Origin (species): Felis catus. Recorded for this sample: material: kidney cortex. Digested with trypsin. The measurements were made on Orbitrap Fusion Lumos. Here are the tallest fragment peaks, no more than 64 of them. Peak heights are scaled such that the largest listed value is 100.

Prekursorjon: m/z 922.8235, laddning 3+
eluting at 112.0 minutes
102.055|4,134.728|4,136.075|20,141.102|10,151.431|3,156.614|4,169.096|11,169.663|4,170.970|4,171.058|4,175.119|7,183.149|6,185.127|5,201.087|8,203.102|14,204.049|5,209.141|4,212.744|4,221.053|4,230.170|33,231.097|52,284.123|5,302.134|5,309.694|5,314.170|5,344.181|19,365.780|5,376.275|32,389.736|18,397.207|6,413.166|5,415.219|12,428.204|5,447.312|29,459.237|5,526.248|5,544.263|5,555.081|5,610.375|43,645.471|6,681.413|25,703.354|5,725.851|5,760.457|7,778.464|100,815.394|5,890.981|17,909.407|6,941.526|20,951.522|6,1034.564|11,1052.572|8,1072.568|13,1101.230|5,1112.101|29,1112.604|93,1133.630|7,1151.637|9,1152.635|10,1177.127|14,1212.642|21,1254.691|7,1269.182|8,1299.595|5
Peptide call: TELAEPIAVRPTSETVMYPAYAK[TMT6plex] [0.99]
Molecular formula: C122[13C]4H201N28[15N]O38S
Calculated mass: 2765.4513 Da
Explained intensity: 60%
Cleavages seen: 11 of 22
Protein: Glutamate--tRNA ligase (EPRS1, A0ABI7W2Q3)
Position in protein: 1116-1138
Species: Felis catus
Stretches of unproven order: T1-E2, P6-V16
Matched peaks:
102.055|4 [immonium E],134.728|4 [n/a],136.075|20 [immonium Y],141.102|10 [PA-CO internal],151.431|3 [n/a],156.614|4 [n/a],169.096|11 [PA internal],169.663|4 [n/a],170.970|4 [n/a],171.058|4 [n/a],175.119|7 [n/a],183.149|6 [n/a],185.127|5 [LA internal],201.087|8 [AE internal],203.102|14 [a2],204.049|5 [n/a],209.141|4 [n/a],212.744|4 [n/a],221.053|4 [n/a],230.170|33 [intact tag],231.097|52 [b2],284.123|5 [n/a],302.134|5 [n/a],309.694|5 [n/a],314.170|5 [ELA internal],344.181|19 [b3],365.780|5 [n/a],376.275|32 [y1],389.736|18 [y5++],397.207|6 [b4-H2O],413.166|5 [n/a],415.219|12 [b4],428.204|5 [n/a],447.312|29 [y2],459.237|5 [n/a],526.248|5 [b5-H2O],544.263|5 [b5],555.081|5 [n/a],610.375|43 [y3],645.471|6 [n/a],681.413|25 [y4],703.354|5 [n/a],725.851|5 [n/a],760.457|7 [n/a],778.464|100 [y5],815.394|5 [n/a],890.981|17 [n/a],909.407|6 [n/a],941.526|20 [y6],951.522|6 [n/a],1034.564|11 [n/a],1052.572|8 [n/a],1072.568|13 [y7],1101.230|5 [n/a],1112.101|29 [y18++],1112.604|93 [n/a],1133.630|7 [n/a],1151.637|9 [n/a],1152.635|10 [n/a],1177.127|14 [n/a],1212.642|21 [n/a],1254.691|7 [n/a],1269.182|8 [n/a],1299.595|5 [n/a]